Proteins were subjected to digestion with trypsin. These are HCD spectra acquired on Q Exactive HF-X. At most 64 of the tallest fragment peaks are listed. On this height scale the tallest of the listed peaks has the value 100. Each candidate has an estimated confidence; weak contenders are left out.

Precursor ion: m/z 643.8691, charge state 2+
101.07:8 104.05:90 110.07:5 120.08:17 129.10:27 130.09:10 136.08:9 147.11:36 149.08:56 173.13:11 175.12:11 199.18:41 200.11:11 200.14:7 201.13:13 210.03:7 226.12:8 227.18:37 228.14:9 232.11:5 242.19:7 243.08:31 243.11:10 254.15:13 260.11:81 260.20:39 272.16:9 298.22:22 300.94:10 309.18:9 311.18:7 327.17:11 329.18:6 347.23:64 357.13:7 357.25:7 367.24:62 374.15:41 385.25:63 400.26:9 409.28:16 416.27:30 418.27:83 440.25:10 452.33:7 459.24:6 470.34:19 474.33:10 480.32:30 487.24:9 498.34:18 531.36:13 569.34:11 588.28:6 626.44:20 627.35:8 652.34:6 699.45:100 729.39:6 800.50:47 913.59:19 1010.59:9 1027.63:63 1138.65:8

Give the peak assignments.
147.11 (y1) | 260.20 (y2) | 474.33 (y4) | 699.45 (y6) | 800.50 (y7) | 913.59 (y8) | 1027.63 (y9) | 260.11 (b2) | 374.15 (b3) | 487.24 (b4) | 588.28 (b5) | 129.10 (y1-H2O) | 130.09 (y1-NH3) | 242.19 (y2-H2O) | 1138.65 (y10-NH3) | 569.34 (y10-H2O++) | 243.08 (b2-NH3) | 357.13 (b3-NH3) | 232.11 (a2) | 459.24 (a4) | 199.18 (internal IL-CO) | 200.14 (internal NL-CO) | 226.12 (internal PQ) | 227.18 (internal IL) | 228.14 (internal NL) | 243.11 (internal QN) | 311.18 (internal NLT-H2O) | 327.17 (internal TPQ) | 329.18 (internal NLT) | 440.25 (internal LTPQ) | 101.07 (immonium Q) | 104.05 (immonium M)

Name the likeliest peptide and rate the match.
{"MQNLTPQTILK": "high"}

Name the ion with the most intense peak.
The ion observed at m/z 699.45 is y6. It represents the last 6 residues (PQTILK), charge 1+.

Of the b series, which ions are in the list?
b2, b3, b4 and b5.